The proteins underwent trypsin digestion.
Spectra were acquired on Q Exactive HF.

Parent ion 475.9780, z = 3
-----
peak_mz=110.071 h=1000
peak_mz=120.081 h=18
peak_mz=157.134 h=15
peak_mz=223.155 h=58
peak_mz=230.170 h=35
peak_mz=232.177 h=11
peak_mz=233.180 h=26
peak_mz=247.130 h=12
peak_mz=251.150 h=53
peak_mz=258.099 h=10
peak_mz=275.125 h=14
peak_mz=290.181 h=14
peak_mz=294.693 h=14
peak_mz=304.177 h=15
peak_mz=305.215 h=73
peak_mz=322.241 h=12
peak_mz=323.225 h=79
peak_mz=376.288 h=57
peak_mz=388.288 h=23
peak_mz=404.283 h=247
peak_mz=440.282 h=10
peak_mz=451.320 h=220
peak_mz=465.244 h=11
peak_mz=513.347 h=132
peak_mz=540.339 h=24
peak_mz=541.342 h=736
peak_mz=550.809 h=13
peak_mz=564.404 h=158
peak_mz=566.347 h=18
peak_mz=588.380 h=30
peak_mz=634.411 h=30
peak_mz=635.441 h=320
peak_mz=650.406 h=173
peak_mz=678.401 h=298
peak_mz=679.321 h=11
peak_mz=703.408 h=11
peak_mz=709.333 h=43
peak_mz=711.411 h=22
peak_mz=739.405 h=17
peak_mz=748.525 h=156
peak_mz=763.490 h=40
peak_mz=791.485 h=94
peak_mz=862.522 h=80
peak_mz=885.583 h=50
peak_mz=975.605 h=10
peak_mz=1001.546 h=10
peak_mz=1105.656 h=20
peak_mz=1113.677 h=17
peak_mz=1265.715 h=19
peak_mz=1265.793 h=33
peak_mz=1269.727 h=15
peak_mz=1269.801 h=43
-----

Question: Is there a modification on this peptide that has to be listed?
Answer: Yes, it carries a TMTpro tag on the N-terminus and a TMTpro tag on K7.

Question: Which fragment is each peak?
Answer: 110.071 H immonium, 223.155 internal HL-CO, 247.130 internal HH-CO, 251.150 internal HL, 275.125 internal HH, 305.215 intact tag, 376.288 a1+, 404.283 b1+, 451.320 y1+, 513.347 a2+, 541.342 b2+, 564.404 y2+, 635.441 y3+, 650.406 a3+, 678.401 b3+, 748.525 y4+, 763.490 a4+, 791.485 b4+, 862.522 b5+, 885.583 y5+, 975.605 b6+

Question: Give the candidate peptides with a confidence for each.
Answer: [+304.2071]-VHHLALK[+304.2071], 0.99

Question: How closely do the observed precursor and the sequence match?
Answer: +0.6 ppm, based on a calculated m/z of 475.9777.

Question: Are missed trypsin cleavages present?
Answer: No, none.

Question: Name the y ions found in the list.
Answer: y1, y2, y3, y4 and y5.

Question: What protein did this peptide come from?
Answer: Protein GPR107 (Gpr107, D3ZWZ9), residues 35 to 41.